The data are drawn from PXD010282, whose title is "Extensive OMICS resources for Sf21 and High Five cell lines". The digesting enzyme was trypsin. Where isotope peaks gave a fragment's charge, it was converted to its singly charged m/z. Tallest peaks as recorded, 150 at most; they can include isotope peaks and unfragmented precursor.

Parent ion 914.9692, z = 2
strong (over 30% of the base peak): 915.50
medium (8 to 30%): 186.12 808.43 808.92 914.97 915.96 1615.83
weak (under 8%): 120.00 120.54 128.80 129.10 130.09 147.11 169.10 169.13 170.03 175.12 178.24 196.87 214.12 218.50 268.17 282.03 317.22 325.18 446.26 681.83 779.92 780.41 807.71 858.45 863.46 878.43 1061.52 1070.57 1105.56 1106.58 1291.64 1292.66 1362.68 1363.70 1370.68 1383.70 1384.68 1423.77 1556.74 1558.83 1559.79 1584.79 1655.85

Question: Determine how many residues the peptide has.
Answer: 17 residues in total.

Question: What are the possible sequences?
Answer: NVGPVAWARPGYDEAVK
Assignment confidence: 99%
Competing matches: none

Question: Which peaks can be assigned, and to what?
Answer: 147.11 is y1 +K | 317.22 is y3 +AV | 446.26 is y4 +E | 878.43 is y8 | 1105.56 is y10 +AR | 1291.64 is y11 +W | 1362.68 is y12 +A | 1558.83 is y14 +PV | 779.92 is y14(2+) | 1615.83 is y15 +G | 808.43 is y15(2+) | 214.12 is b2 +NV | 1383.70 is b13 | 129.10 is y1-H2O | 130.09 is y1-NH3 | 186.12 is a2 | 325.18 is int GPVA

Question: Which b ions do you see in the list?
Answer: b2 and b13.

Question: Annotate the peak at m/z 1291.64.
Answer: m/z 1291.64, ion y11, the last 11 residues (WARPGYDEAVK), charge 1+.